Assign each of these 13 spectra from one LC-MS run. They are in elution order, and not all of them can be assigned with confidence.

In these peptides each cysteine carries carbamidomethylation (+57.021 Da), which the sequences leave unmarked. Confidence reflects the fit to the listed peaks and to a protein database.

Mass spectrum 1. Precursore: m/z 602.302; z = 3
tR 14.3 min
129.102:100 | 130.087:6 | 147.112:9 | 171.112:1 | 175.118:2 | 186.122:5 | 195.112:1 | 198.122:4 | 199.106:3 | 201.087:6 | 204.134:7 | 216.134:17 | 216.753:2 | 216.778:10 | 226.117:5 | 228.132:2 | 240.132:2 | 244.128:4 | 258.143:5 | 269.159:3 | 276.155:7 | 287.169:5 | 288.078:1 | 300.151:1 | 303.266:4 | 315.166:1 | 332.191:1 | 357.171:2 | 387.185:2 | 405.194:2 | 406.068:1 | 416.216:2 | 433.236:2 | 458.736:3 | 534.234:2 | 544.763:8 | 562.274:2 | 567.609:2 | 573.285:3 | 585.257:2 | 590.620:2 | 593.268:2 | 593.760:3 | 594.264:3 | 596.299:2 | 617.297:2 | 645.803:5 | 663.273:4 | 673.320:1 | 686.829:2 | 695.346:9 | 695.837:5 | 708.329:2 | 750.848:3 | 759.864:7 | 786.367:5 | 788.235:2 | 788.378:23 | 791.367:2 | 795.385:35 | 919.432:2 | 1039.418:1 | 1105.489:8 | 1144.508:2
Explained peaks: 147.112 y1 | 204.134 y2 | 171.112 b2 | 228.132 b3 | 357.171 b4 | 315.166 b7²⁺ | 686.829 b14²⁺ | 129.102 y1-H2O | 130.087 y1-NH3 | 186.122 y2-H2O | 594.264 b12-NH3²⁺ | 596.299 parent-NH3³⁺
Candidate: GLGEGSKQWSSSAPN(+0.98)LGK picked at isotope +1
Est. probability: 30%
Could also be: GLGEGSKQ(+0.98)WSSSAPNLGK picked at isotope +1 (prob. 10%); something unlisted (prob. 60%)

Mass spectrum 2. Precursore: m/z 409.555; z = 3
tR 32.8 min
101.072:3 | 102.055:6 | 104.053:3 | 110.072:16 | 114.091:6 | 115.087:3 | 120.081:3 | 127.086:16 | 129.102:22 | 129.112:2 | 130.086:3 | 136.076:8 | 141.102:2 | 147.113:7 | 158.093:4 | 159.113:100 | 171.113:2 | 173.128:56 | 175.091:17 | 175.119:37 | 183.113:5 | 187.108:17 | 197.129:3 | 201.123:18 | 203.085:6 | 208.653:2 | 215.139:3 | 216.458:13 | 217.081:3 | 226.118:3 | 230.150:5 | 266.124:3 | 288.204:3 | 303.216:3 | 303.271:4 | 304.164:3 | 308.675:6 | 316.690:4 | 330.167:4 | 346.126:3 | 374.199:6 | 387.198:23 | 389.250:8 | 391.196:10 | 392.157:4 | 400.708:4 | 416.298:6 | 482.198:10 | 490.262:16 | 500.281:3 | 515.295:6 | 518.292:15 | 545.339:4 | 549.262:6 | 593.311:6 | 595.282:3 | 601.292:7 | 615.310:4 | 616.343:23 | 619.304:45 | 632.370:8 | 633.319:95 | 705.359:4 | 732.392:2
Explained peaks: 175.119 y1 | 303.216 y2 | 416.298 y3 | 208.653 y3²⁺ | 545.339 y4 | 632.370 y5 | 316.690 y5²⁺ | 266.124 b2 | 482.198 b4 | 595.282 b5 | 158.093 y1-NH3 | 101.072 imm. Q | 102.055 imm. E | 110.072 imm. H | 129.112 imm. R
Candidate: HQTN(+0.98)ISELKR
Est. probability: 75%
Could also be: something unlisted (prob. 25%)

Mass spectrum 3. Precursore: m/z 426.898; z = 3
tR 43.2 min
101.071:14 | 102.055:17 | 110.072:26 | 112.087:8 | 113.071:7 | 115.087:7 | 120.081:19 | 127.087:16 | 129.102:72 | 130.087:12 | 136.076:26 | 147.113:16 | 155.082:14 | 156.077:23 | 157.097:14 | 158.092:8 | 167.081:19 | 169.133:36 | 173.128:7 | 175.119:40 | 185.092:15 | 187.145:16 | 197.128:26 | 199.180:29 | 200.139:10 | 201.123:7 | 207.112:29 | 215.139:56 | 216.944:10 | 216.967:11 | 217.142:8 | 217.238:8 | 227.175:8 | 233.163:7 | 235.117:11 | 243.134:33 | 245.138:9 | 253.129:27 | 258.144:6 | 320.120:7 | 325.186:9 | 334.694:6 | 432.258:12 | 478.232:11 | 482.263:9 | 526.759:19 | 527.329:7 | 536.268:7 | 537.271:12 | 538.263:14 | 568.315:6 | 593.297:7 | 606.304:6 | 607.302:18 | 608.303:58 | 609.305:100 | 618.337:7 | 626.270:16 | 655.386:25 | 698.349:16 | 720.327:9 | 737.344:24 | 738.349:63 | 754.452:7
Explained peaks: 175.119 y1 | 334.694 y5²⁺ | 478.232 y8²⁺ | 526.759 y9²⁺ | 227.175 b2 | 158.092 y1-NH3 | 200.139 y3-NH3²⁺ | 593.297 b6-H2O | 199.180 a2 | 110.072 imm. H | 112.087 imm. R-NH3
Candidate: ILPDGDHDLKR
Est. probability: 60%
Could also be: something unlisted (prob. 40%)

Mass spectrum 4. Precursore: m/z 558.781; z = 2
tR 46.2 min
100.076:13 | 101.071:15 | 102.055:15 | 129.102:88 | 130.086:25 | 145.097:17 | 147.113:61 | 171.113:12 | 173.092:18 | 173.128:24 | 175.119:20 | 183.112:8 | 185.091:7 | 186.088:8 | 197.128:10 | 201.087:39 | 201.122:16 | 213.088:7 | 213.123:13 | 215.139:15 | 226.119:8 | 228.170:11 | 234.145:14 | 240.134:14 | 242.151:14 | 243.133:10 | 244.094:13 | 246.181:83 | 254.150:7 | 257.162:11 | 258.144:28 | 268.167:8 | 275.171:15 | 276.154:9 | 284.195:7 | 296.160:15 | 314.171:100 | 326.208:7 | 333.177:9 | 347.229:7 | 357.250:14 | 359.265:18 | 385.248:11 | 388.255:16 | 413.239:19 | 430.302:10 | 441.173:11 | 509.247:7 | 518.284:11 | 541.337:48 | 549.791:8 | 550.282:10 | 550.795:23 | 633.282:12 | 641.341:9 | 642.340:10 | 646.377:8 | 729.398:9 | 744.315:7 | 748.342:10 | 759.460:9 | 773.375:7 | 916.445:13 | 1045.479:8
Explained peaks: 175.119 y1 | 633.282 y5 | 916.445 y8 | 509.247 y9²⁺ | 201.122 b2 | 183.112 b2-H2O | 173.128 a2 | 102.055 imm. E
Candidate: VTLT(-18.01)SEEEAR
Est. probability: 20%
Could also be: VTLTS(-18.01)EEEAR (prob. 15%); ELLQNADDAK (prob. 10%); something unlisted (prob. 55%)

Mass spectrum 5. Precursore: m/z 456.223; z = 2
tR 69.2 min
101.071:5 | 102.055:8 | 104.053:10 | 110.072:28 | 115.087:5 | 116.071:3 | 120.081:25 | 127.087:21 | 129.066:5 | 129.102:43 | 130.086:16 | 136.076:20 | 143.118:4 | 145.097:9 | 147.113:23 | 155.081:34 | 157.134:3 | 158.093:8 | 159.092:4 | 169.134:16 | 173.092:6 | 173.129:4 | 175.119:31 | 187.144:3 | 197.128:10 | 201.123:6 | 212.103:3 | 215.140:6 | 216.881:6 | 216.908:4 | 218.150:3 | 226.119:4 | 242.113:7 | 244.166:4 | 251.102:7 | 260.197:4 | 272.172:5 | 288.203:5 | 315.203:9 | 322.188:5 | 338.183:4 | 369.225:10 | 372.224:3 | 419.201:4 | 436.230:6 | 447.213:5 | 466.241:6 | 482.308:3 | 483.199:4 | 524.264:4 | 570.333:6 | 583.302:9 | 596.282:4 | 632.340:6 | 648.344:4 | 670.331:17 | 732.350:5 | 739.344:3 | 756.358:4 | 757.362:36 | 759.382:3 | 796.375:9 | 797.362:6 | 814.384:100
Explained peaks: 175.119 y1 | 322.188 y2 | 436.230 y3 | 583.302 y4 | 670.331 y5 | 757.362 y6 | 814.384 y7 | 155.081 b2 | 242.113 b3 | 158.093 y1-NH3 | 419.201 y3-NH3 | 796.375 y7-H2O | 797.362 y7-NH3 | 127.087 a2 | 447.213 parent-H2O²⁺ | 120.081 imm. F
Candidate: PGSSFNFR
Est. probability: 99%

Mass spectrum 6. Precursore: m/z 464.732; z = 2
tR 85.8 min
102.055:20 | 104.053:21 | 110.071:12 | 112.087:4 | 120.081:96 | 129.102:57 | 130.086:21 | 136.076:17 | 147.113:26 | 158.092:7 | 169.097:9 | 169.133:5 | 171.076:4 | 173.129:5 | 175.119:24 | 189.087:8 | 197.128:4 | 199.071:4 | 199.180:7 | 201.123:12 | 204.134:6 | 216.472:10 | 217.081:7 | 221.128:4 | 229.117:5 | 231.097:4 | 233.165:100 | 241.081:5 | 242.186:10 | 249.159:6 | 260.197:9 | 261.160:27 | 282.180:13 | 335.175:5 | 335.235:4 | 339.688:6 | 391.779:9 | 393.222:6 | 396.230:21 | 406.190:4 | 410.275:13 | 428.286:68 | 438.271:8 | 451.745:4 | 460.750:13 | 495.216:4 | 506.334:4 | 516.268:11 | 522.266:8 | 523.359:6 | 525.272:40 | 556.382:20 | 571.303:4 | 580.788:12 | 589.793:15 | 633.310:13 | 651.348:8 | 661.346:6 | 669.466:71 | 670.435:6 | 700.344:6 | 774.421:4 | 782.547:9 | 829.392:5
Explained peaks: 147.113 y1 | 204.134 y2 | 335.175 y3 | 571.303 y5 | 700.344 y6 | 829.392 y7 | 229.117 b2 | 495.216 b4 | 129.102 y1-H2O | 130.086 y1-NH3 | 406.190 y7-H2O²⁺ | 201.123 a2 | 102.055 imm. E | 104.053 imm. M | 110.071 imm. H
Candidate: VEEHVMGK
Est. probability: 90%

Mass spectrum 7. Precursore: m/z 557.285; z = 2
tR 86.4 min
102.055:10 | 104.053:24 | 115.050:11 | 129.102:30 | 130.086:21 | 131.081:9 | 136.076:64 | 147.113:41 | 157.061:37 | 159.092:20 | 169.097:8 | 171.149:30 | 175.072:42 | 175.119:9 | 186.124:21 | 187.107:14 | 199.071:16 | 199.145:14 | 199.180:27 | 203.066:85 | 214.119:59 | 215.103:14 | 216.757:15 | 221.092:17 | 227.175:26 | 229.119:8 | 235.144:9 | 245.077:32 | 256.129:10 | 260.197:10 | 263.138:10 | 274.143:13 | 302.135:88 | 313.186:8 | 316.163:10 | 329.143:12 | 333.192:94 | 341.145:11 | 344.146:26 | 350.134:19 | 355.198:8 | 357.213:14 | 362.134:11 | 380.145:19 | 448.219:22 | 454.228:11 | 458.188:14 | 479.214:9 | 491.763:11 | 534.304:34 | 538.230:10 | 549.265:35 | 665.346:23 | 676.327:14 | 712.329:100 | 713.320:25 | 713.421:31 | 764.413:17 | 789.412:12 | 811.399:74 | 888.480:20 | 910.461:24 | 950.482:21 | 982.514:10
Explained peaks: 147.113 y1 | 260.197 y2 | 713.421 y6 | 357.213 y6²⁺ | 982.514 y9 | 491.763 y9²⁺ | 129.102 y1-H2O | 130.086 y1-NH3 | 102.055 imm. E | 104.053 imm. M
Candidate: MATD(-18.01)PENIIK
Est. probability: 25%
Could also be: MAT(-18.01)DPENIIK (prob. 15%); something unlisted (prob. 60%)
The site of the modification is ambiguous.

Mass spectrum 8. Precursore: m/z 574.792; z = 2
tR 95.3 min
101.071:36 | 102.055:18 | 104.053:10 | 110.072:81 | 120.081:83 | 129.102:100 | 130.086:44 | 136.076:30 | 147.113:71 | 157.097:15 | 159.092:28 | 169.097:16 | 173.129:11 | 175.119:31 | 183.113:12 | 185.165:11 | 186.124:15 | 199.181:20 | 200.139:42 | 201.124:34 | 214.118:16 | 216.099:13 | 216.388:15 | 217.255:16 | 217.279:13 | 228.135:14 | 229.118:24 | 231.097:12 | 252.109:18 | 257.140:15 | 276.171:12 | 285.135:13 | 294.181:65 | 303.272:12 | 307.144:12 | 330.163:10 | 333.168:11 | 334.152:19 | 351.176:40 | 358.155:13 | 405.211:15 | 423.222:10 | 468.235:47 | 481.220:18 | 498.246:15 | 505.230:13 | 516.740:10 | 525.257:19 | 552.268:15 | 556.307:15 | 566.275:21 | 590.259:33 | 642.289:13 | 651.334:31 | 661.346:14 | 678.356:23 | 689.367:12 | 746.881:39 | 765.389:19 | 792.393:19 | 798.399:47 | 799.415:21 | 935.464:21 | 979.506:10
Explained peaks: 147.113 y1 | 294.181 y2 | 423.222 y3 | 552.268 y4 | 651.334 y5 | 798.399 y6 | 935.464 y7 | 468.235 y7²⁺ | 525.257 y8²⁺ | 214.118 b2 | 351.176 b3 | 498.246 b4 | 129.102 y1-H2O | 130.086 y1-NH3 | 276.171 y2-H2O | 405.211 y3-H2O | 516.740 y8-NH3²⁺ | 333.168 b3-H2O | 334.152 b3-NH3 | 481.220 b4-NH3 | 186.124 a2 | 566.275 parent-NH3²⁺ | 201.124 VE-CO internal | 229.118 VE internal | 252.109 NH internal | 257.140 HF-CO internal | 285.135 HF internal | 505.230 FVEE internal | 102.055 imm. E | 110.072 imm. H | 120.081 imm. F
Candidate: VNHFVEEFK
Est. probability: 99%

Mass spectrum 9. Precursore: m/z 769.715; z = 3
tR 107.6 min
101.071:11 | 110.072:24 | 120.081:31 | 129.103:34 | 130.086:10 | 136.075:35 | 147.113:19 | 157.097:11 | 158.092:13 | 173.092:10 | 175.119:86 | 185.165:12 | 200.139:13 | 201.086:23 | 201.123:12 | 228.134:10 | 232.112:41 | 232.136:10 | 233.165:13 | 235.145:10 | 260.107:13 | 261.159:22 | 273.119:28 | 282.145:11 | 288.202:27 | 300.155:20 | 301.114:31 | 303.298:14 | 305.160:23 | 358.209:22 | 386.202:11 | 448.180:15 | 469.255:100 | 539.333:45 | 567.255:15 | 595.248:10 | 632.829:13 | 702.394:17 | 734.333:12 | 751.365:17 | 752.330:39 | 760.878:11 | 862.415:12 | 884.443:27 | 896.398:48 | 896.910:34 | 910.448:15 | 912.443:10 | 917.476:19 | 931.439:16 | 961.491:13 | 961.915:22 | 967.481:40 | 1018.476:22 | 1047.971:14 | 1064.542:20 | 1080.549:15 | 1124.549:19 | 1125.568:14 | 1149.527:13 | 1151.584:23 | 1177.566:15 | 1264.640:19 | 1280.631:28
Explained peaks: 175.119 y1 | 910.448 y8 | 967.481 y9 | 1080.549 y10 | 1264.640 y12 | 632.829 y12²⁺ | 158.092 y1-NH3 | 282.145 b6-H2O²⁺ | 185.165 a2 | 110.072 imm. H | 120.081 imm. F
Candidate: LVHSGSGCRSPSLGSDLTFATR picked at isotope +2
Est. probability: 45%
Could also be: something unlisted (prob. 55%)

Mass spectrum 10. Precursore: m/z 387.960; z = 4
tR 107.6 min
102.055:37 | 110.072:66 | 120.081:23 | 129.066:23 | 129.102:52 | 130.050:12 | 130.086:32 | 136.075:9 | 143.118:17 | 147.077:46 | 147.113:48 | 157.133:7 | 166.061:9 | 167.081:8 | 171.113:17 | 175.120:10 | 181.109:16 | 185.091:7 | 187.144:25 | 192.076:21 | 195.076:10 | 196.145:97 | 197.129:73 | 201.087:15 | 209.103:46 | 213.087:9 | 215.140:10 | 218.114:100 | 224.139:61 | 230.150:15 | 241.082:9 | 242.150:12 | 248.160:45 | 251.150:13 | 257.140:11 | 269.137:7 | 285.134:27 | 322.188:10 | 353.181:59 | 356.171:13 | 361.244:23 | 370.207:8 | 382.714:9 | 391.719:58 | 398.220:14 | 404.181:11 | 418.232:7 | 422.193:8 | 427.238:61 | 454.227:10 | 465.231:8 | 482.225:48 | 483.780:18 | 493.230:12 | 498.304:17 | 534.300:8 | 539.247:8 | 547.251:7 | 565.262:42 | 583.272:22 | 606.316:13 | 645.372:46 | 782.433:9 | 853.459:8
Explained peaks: 147.113 y1 | 248.160 y2 | 361.244 y3 | 498.304 y4 | 645.372 y5 | 782.433 y6 | 391.719 y6²⁺ | 427.238 y7²⁺ | 483.780 y8²⁺ | 242.150 b2 | 583.272 b5 | 129.102 y1-H2O | 130.086 y1-NH3 | 230.150 y2-H2O | 382.714 y6-H2O²⁺ | 418.232 y7-H2O²⁺ | 224.139 b2-H2O | 353.181 b3-H2O | 482.225 b4-H2O | 565.262 b5-H2O | 181.109 AH-CO internal | 185.091 ET(-18.01)-CO internal | 187.144 LT-CO internal | 195.076 ET(-18.01)-H2O internal | 197.129 T(-18.01)L internal | 209.103 AH internal | 213.087 ET(-18.01) internal | 215.140 LT internal | 251.150 HL internal | 257.140 HF-CO internal | 285.134 HF internal | 322.188 LAH internal | 356.171 AHF internal | 398.220 FHL internal | 422.193 HFH internal | 493.230 AHFH internal | 102.055 imm. E | 110.072 imm. H | 120.081 imm. F
Candidate: QIEET(-18.01)LAHFHLTK
Est. probability: 35%
Could also be: QIEE(-18.01)TLAHFHLTK (prob. 35%); QIE(-18.01)ETLAHFHLTK (prob. 20%)
The site of the modification is ambiguous.

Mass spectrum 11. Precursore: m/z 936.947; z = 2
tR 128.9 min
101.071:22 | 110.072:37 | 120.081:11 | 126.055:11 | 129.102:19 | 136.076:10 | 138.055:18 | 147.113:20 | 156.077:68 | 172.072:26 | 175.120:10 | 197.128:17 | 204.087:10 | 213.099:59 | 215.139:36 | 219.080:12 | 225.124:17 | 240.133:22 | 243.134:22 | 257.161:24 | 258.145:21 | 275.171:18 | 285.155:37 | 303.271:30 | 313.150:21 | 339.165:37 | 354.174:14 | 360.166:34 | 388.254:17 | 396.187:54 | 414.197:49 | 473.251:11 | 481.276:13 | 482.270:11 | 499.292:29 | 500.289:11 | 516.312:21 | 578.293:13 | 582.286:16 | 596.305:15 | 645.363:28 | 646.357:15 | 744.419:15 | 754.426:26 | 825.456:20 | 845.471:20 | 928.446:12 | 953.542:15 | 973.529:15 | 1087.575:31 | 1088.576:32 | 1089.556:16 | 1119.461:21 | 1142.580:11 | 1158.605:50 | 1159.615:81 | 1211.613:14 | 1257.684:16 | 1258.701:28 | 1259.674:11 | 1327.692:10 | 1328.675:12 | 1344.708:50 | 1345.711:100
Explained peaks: 156.077 y1 | 213.099 y2 | 360.166 y3 | 473.251 y4 | 754.426 y7 | 825.456 y8 | 953.542 y9 | 1119.461 b10 | 219.080 a2 | 101.071 imm. Q | 110.072 imm. H | 120.081 imm. F
Candidate: DMQGTEEEKAPLALFGH
Est. probability: 80%
Could also be: something unlisted (prob. 20%)

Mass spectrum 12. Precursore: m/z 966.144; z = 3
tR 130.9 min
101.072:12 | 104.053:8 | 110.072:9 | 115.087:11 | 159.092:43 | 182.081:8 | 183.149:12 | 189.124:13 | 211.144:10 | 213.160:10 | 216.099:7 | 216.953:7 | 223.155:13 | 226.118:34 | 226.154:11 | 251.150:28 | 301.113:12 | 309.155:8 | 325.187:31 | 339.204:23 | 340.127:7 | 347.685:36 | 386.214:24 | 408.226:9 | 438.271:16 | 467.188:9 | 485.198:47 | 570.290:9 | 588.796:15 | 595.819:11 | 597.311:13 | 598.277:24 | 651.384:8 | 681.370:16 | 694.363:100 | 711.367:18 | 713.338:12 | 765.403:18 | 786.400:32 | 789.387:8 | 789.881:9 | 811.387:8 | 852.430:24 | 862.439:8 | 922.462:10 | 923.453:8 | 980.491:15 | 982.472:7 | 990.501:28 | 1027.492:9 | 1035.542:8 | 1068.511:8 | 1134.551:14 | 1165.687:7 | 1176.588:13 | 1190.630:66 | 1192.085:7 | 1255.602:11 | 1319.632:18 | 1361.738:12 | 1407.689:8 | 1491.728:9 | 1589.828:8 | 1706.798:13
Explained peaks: 386.214 y3 | 597.311 y5 | 694.363 y6 | 347.685 y6²⁺ | 765.403 y7 | 852.430 y8 | 980.491 y9 | 1190.630 y11 | 595.819 y11²⁺ | 1589.828 y15 | 340.127 b4 | 862.439 b9 | 990.501 b10 | 1176.588 b11 | 588.796 b11²⁺ | 789.387 b15²⁺ | 1706.798 b16 | 786.400 y15-H2O²⁺ | 183.149 PL-CO internal | 211.144 PL internal | 216.099 QS internal | 226.154 PK internal | 301.113 NGE internal | 309.155 PPN internal | 339.204 PLQ internal | 651.384 PKPTVQ internal | 101.072 imm. Q | 104.053 imm. M | 159.092 imm. W
Candidate: AN(-17.03)GNPKPTVQWMVNGEPLQSAPPNPNR
Est. probability: 35%
Could also be: ANGN(-17.03)PKPTVQWMVNGEPLQSAPPNPNR (prob. 35%); something unlisted (prob. 30%)
The site of the modification is ambiguous.

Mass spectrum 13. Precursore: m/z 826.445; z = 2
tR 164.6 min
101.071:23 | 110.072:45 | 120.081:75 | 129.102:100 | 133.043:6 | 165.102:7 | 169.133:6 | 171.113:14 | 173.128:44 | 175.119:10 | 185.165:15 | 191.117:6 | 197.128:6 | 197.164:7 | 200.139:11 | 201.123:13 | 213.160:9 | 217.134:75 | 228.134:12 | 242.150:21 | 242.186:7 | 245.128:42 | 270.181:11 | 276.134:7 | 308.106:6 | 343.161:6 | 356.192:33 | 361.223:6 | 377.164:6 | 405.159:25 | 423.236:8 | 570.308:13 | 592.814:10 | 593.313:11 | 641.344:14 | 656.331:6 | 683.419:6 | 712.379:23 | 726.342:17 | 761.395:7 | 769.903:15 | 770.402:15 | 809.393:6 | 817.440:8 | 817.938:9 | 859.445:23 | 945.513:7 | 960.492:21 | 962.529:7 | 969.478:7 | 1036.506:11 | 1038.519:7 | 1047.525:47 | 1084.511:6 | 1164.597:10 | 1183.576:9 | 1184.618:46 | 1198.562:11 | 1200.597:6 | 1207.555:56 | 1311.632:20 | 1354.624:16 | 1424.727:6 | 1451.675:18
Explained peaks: -
Candidate: no confident match

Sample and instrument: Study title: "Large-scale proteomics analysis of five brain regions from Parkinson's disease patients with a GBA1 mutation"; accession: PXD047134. Species of origin: Homo sapiens. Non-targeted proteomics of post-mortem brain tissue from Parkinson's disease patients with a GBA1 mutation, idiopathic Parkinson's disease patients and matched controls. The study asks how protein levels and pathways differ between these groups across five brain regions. The sample: material: brain tissue; clinical group: idiopathic Parkinson's disease. Proteolysis: trypsin. MS/MS on Q Exactive HF, fragmentation by HCD.